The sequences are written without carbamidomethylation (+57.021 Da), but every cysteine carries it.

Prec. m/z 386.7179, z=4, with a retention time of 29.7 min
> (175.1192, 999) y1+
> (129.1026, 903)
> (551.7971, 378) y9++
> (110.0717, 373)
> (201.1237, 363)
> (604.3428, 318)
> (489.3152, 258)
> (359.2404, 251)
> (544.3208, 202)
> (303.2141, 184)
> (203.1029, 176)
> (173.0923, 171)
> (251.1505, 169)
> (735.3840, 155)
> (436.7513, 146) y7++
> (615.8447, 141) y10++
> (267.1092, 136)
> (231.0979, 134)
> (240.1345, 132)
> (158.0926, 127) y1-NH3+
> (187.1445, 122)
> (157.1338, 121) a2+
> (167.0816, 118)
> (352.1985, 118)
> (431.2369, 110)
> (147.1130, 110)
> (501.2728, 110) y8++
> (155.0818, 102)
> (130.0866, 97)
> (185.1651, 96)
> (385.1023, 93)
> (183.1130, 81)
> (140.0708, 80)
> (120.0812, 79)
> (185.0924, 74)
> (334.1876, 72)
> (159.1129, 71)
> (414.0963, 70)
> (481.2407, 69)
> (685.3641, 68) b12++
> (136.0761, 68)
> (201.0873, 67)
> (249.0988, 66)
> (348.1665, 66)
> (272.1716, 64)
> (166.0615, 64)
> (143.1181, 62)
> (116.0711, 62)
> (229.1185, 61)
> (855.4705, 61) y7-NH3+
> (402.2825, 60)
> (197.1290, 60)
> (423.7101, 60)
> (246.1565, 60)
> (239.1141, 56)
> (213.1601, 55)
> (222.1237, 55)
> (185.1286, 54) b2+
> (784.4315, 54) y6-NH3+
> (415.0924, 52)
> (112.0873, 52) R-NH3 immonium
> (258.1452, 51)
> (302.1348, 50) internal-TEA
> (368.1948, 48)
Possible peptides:
#1 LAEKTEAVERLER (confidence 99%)
Modifications: none
Molecular formula: C65H114N20O23
Monoisotopic mass: 1542.8366 Da
Precursor error: +3.8 ppm
Intensity explained: 26%
Bond coverage: 6 of 12
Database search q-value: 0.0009
From protein: Myosin-14 (Myh14, Q6URW6)
Position in protein: 1429-1441
Observed mass: 1542.842 Da

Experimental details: Species of origin: Mus musculus. Sample conditions: strain: C57BL/6J; material: isolated lung alveolar type 2 cells; genotype: Sftpc I73T knock-in (I73T/CreERT). Proteolysis was carried out with trypsin. These are HCD spectra acquired on Q Exactive HF.